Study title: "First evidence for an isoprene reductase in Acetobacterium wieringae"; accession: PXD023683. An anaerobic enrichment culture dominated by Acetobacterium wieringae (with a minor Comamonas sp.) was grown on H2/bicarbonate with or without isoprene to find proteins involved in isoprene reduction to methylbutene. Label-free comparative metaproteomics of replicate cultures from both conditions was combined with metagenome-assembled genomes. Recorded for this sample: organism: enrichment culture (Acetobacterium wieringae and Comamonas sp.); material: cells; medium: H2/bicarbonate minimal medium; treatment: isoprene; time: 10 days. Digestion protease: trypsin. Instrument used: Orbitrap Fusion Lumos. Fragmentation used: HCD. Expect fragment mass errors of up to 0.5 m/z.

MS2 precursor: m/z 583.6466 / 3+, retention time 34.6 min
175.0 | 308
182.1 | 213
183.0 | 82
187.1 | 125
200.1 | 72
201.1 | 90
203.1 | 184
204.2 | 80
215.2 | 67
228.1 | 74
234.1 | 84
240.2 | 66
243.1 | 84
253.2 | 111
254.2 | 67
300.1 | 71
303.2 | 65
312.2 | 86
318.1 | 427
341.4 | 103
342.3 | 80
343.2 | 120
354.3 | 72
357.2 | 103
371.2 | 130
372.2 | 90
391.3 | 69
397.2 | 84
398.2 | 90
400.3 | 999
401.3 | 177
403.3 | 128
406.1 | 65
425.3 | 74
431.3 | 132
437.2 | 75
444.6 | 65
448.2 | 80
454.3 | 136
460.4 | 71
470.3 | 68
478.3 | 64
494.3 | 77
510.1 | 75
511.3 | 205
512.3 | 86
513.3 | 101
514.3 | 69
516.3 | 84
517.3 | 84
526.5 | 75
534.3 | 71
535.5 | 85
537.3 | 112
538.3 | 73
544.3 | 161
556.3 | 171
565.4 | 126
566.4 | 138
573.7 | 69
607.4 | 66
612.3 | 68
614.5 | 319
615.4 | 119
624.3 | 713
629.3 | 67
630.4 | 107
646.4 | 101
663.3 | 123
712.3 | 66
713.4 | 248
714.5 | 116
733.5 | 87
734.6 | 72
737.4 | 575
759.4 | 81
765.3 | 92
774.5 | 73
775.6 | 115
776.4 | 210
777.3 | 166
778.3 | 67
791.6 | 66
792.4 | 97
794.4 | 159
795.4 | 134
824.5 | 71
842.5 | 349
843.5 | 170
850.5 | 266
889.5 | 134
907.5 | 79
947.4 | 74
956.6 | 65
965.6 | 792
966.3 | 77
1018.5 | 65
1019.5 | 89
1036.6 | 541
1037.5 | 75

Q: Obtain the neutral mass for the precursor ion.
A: 1747.918 Da, obtained as 3 × (m/z − 1.00728).

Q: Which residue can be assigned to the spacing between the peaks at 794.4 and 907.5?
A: They sit 113.1 apart, and that matches leucine or isoleucine (L/I) (residue mass 113.1).

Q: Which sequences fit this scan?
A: EKNYQMLEVTIPVGK
Match confidence: almost certain

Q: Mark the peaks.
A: 400.3 (y4+) | 737.4 (y13-H2O++) | 1036.6 (b8+) | 842.5 (y8+) | 614.5 (y6+) | 713.4 (y7+) | 776.4 (b6-H2O+) | 401.3 (y4+ isotope) | 843.5 (y8+ isotope) | 794.4 (b6+) | 454.3 (b7++) | 663.3 (b5+) | 615.4 (y6+ isotope) | 714.5 (y7+ isotope) | 357.2 (y7++) | 513.3 (y5+) | 517.3 (b4-H2O+) | 204.2 (y2+) | 907.5 (b7+) | 1037.5 (b8+ isotope) | 354.3 (b3-H2O+) | 824.5 (y8-H2O+) | 240.2 (b2-H2O+) | 1018.5 (b8-H2O+) | 303.2 (y3+) | 478.3 (y9++)

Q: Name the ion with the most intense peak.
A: Peak at m/z 400.3, assigned y4+: the last 4 residues (PVGK), charge 1+.

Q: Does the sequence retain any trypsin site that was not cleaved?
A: 1 skipped, after K2.